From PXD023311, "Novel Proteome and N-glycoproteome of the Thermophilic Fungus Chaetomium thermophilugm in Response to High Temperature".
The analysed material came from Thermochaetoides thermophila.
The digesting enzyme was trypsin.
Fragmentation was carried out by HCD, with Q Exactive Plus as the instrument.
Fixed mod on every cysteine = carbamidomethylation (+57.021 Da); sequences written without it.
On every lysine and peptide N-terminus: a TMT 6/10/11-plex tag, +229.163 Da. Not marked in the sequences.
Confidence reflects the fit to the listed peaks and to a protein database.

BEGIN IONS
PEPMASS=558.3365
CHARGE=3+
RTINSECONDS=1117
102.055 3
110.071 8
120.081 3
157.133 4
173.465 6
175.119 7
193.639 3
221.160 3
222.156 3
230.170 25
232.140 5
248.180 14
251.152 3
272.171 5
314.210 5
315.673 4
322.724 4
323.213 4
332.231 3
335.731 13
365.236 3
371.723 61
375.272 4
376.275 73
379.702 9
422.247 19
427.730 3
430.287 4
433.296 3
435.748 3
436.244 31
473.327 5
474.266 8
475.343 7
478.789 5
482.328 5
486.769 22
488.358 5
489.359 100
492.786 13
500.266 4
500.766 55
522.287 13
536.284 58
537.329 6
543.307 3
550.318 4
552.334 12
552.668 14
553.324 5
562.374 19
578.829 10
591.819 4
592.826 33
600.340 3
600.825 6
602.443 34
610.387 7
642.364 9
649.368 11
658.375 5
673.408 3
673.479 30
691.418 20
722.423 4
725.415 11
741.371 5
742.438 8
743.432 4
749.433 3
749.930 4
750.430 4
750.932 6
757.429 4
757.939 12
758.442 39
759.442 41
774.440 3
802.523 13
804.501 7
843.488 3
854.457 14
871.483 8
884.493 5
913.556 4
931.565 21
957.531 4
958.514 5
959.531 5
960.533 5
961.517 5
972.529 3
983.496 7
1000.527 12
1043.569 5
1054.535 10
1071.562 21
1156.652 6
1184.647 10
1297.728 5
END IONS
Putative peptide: RLQDEEAILK, probability 0.99
PTMs: only the fixed ones; Chemical formula: C68[13C]8H131N17[15N]2O22; Calculated monoisotopic mass: 1671.9925 Da; Precursor mass error: -2.9 ppm; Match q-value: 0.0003; Protein match: Acetyl-CoA carboxylase-like protein (CTHT_0021690, G0S3L5); Residues: 944-953; Protein's organism: Chaetomium thermophilum; Order not fixed by the main ion series: L2-Q3
Peaks accounted for:
| m/z | ion |
|---|---|
| 102.06 | immonium E |
| 193.64 | b1++ |
| 230.17 | whole tag |
| 314.21 | b3++ |
| 371.72 | b4++ |
| 376.28 | y1+ |
| 427.73 | b5-NH3++ |
| 436.24 | b5++ |
| 482.33 | b2-NH3+ |
| 489.36 | y2+ |
| 500.77 | b6++ |
| 536.28 | b7++ |
| 552.33 | precursor-H2O+++ |
| 552.67 | precursor-H2O+++ isotope |
| 578.83 | y8-H2O++ |
| 592.83 | b8++ |
| 602.44 | y3+ |
| 610.39 | b3-NH3+ |
| 649.37 | b9++ |
| 673.48 | y4+ |
| 725.42 | b4-NH3+ |
| 742.44 | b4+ |
| 802.52 | y5+ |
| 843.49 | a5+ |
| 854.46 | b5-NH3+ |
| 871.48 | b5+ |
| 913.56 | y6-H2O+ |
| 931.57 | y6+ |
| 972.53 | a6+ |
| 983.50 | b6-NH3+ |
| 1000.53 | b6+ |
| 1043.57 | a7+ |
| 1054.54 | b7-NH3+ |
| 1071.56 | b7+ |
| 1156.65 | a8+ |
| 1184.65 | b8+ |
| 1297.73 | b9+ |